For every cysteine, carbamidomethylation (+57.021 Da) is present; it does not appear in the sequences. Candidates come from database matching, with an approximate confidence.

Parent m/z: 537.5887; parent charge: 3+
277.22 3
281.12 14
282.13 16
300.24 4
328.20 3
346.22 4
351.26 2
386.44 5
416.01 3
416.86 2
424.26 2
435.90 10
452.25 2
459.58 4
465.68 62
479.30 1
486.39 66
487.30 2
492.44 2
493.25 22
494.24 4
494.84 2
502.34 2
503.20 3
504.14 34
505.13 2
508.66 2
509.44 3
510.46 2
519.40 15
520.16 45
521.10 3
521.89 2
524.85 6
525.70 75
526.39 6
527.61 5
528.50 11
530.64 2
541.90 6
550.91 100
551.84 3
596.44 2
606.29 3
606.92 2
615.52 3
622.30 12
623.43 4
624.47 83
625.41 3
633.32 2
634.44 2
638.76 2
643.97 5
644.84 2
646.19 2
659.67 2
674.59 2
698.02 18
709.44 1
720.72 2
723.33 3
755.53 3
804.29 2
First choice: ESFFETVNEMIHK (firm, 99%)
Modified residues: none | Formula: C72H107N17O23S | Mass error: -0.2 ppm | Explained intensity: 56% | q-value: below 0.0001 | Order not fixed by the main ion series: E1-S2, N8-E9, M10-K13
Fragment matches: 528.50 = y(4), 386.44 = y(6)++, 435.90 = y(7)++, 486.39 = y(8)++, 550.91 = y(9)++, 624.47 = y(10)++, 698.02 = y(11)++, 465.68 = y(11)+++, 346.22 = b(3)-H2O, 493.25 = b(4)-H2O, 622.30 = b(5)-H2O, 494.24 = b(4)-H2O M+1, 623.43 = b(5)-H2O M+1

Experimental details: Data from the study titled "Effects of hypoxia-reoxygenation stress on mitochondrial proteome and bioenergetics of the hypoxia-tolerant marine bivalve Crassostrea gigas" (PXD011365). Source organism: Magallana gigas. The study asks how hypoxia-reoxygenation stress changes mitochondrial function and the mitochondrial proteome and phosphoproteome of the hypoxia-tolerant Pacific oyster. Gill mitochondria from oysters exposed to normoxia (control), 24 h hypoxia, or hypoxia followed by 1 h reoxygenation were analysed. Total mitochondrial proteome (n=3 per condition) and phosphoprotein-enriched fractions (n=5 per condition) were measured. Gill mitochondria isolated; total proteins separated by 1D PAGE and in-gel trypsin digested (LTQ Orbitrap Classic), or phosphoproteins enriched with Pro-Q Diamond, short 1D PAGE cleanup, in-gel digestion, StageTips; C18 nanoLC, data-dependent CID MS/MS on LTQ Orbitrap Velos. Digestion of the proteins employed trypsin. Fragment masses are of low resolution, good to about 0.5 m/z.